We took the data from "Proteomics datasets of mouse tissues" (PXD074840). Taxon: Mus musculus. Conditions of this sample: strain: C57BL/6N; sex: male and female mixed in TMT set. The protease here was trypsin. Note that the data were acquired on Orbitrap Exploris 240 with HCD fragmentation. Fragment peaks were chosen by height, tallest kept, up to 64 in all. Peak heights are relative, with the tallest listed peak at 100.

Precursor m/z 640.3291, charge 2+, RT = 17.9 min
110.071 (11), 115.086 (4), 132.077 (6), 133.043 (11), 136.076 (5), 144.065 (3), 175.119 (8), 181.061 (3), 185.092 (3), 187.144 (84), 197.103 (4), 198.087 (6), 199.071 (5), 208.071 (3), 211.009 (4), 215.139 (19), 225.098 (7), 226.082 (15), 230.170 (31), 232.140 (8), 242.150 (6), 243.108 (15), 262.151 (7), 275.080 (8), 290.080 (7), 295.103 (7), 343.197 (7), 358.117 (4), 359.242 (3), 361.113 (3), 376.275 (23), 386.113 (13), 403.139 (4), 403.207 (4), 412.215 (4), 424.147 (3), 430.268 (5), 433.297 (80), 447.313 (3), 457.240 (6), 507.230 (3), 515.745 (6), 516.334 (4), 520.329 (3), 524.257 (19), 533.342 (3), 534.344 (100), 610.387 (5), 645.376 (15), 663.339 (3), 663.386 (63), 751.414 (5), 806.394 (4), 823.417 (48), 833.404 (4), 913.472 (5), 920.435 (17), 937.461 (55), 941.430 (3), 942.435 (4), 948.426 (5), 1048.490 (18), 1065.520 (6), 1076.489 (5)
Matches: {"TLQNC(+57.02)ETGK(+229.16)": "99%"}
PTMs: carbamidomethylation on C5 and a TMT 6/10/11-plex tag on K9
Monoisotopic mass: 1278.6441 Da
Precursor mass error: -0.3 ppm
Backbone bonds with an ion: 7 of 8
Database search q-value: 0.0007
Observed mass: 1278.644 Da
Order not shown by the fragments: T1-L2
Fragment annotation:
* 376.275 = y1
* 433.297 = y2
* 534.344 = y3
* 663.386 = y4
* 823.417 = y5
* 412.215 = y5^2
* 937.461 = y6
* 1065.520 = y7
* 215.139 = b2
* 343.197 = b3
* 457.240 = b4
* 516.334 = y3-18
* 645.376 = y4-18
* 806.394 = y5-17
* 403.207 = y5-18^2
* 920.435 = y6-17
* 1048.490 = y7-17
* 524.257 = y7-18^2
* 187.144 = a2
* 242.150 = int LQ
* 243.108 = int QN
* 275.080 = int NC(+57.02)
* 290.080 = int C(+57.02)E
* 403.139 = int QNC(+57.02)
* 133.043 = imm(C(cam))
* 230.170 = cleaved tag